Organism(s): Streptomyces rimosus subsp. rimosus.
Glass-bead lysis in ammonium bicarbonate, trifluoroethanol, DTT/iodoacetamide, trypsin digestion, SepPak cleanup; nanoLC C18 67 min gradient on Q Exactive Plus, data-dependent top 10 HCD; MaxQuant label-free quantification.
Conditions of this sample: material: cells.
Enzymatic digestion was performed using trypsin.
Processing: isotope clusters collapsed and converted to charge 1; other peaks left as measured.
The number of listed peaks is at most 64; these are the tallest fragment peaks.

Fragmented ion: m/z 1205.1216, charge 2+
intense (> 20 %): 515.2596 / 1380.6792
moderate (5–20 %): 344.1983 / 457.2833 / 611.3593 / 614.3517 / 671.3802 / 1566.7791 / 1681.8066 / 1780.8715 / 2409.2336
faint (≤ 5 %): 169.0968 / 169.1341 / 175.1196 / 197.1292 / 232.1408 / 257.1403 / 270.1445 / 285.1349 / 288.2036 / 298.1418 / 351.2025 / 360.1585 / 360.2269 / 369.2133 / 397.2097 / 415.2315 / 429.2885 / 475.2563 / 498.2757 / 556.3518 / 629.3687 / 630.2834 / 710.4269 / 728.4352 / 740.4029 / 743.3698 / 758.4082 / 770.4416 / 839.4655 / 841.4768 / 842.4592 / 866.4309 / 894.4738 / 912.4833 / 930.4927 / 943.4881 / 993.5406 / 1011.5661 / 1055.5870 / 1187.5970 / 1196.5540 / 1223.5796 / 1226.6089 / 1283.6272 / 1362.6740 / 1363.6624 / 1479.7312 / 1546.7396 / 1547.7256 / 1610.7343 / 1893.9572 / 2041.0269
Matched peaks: 169.0968: int AP, 169.1341: int PV-CO, 175.1196: y1, 197.1292: int PV, 232.1408: y2, 270.1445: b3, 344.1983: int PVF, 351.2025: b4-H2O, 360.2269: int VFL, 369.2133: b4, 415.2315: int APVF, 457.2833: int PVFL, 475.2563: int FLVD, 498.2757: b5-H2O, 515.2596: y5, 556.3518: int PVFLV, 611.3593: b6-H2O, 629.3687: b6, 630.2834: y6, 671.3802: int PVFLVD, 710.4269: b7-H2O, 728.4352: b7, 743.3698: y7, 912.4833: b9-H2O, 930.4927: b9, 943.4881: y9, 1226.6089: y12, 1283.6272: y13, 1362.6740: y14-H2O, 1363.6624: y14-NH3, 1380.6792: y14, 1479.7312: y15, 1566.7791: y16, 1681.8066: y17, 1780.8715: y18, 1893.9572: y19, 2041.0269: y20, 2409.2336: precursor
Best candidate: TAPVFLVDSVPGPGETVLDGPEGR
Estimated confidence: 99%
Mods: none
Calculated monoisotopic mass: 2408.2224 Da
Share of listed intensity explained: 85%
Backbone bonds with an ion: 16 of 23
Source protein: Ribosomal RNA small subunit methyltransferase E (rsmE, A0ABY3Z6E6)
Residues: 2-25
Species: Streptomyces rimosus
Observed mass: 2408.229 Da
Stretches of unproven order: T1-P3, P13-E15, T16-V17, G20-E22